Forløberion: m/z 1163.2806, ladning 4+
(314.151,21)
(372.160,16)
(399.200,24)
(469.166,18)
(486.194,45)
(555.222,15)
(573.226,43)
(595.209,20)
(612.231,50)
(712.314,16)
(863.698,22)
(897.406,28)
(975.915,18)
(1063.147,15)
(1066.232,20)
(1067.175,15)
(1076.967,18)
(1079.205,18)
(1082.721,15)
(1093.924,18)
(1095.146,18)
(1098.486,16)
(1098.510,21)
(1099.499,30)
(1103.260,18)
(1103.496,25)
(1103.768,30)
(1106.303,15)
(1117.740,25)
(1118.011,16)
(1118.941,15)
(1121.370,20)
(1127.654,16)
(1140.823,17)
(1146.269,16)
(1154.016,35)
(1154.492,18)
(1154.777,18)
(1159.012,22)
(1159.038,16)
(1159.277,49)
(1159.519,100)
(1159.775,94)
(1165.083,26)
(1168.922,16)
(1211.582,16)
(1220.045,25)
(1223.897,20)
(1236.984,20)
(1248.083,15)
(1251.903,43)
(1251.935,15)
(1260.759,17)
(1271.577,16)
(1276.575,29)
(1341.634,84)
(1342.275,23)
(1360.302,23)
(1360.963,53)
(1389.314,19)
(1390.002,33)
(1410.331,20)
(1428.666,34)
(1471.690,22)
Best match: [Carbamidomethyl]-ANQDSGPGLSLEEFIAFEHPEEVDYMTEFVIQEALEEHDK
Match confidence: very low
Neutral mass: 4649.093 Da
Peak identities: y3 +HDK (399.200), y9 (1098.510), y10 +I (1211.582), y31(3+) (1251.903), b4 (486.194), b5 +S (573.226), b9 (897.406), y19-18(2+) (1154.016), b4-17 (469.166), b5-18 (555.222), b6-18 (612.231), prec-17(4+) (1159.038)

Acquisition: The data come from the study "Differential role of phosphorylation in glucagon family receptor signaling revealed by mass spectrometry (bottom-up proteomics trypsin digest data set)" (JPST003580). Sample origin: Homo sapiens. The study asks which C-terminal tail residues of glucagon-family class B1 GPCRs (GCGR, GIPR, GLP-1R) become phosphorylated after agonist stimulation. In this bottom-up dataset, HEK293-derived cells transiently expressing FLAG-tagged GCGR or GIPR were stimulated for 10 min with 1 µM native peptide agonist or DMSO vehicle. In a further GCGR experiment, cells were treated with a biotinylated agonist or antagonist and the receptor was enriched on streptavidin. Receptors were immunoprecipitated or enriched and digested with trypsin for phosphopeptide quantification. Sample details: strain: FreeStyle 293-F; material: cells; treatment: vehicle (DMSO); time: 10 min. Protein cleavage by trypsin.